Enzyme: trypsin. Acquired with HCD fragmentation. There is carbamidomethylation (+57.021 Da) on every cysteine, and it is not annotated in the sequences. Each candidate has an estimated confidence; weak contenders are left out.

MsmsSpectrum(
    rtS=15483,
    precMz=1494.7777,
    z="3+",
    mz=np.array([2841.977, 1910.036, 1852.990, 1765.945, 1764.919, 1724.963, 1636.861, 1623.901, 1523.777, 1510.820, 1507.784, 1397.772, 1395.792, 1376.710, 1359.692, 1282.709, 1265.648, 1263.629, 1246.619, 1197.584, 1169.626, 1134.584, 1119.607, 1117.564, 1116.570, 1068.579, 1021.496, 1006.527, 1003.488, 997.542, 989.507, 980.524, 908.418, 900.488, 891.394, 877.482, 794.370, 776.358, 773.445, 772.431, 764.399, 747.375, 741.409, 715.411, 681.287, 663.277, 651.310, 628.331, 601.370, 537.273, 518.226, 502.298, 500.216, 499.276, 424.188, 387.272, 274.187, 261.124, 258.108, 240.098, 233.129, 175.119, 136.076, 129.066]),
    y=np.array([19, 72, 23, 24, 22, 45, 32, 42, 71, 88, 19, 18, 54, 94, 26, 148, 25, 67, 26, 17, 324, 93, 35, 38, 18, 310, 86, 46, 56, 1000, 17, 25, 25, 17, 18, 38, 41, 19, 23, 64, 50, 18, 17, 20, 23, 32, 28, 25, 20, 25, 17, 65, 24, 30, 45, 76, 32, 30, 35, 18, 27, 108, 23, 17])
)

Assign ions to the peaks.
  175.119 y1
  274.187 y2
  387.272 y3
  502.298 y4
  601.370 y5
  715.411 y6
  772.431 y7
  900.488 y8
  997.542 y9
  499.276 y9(2+)
  1068.579 y10
  1169.626 y11
  1282.709 y12
  1395.792 y13
  1510.820 y14
  1623.901 y15
  1724.963 y16
  1910.036 y18
  1359.692 y25(2+)
  258.108 b2
  518.226 b4
  681.287 b5
  794.370 b6
  908.418 b7
  1021.496 b8
  1134.584 b9
  1263.629 b10
  1376.710 b11
  1523.777 b12
  1636.861 b13
  1764.919 b14
  980.524 y9-NH3
  240.098 b2-H2O
  500.216 b4-H2O
  663.277 b5-H2O
  776.358 b6-H2O
  891.394 b7-NH3
  1003.488 b8-H2O
  1116.570 b9-H2O
  1117.564 b9-NH3
  233.129 internal PY-CO
  261.124 internal PY
  424.188 internal PYY
  537.273 internal PYYL
  651.310 internal PYYLN
  764.399 internal PYYLNL
  136.076 immonium Y

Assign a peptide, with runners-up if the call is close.
EQPYYLNLIELFLQSSYQTEIGQTLDLLTAPQGNVDLVR (prob. 99%)

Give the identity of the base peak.
m/z 997.542 is identified as y9, representing the last 9 residues (PQGNVDLVR), charge 1+.

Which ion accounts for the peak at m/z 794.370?
m/z 794.370 is due to b6, that is, the first 6 residues (EQPYYL), charge 1+.

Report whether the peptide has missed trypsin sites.
No site was missed.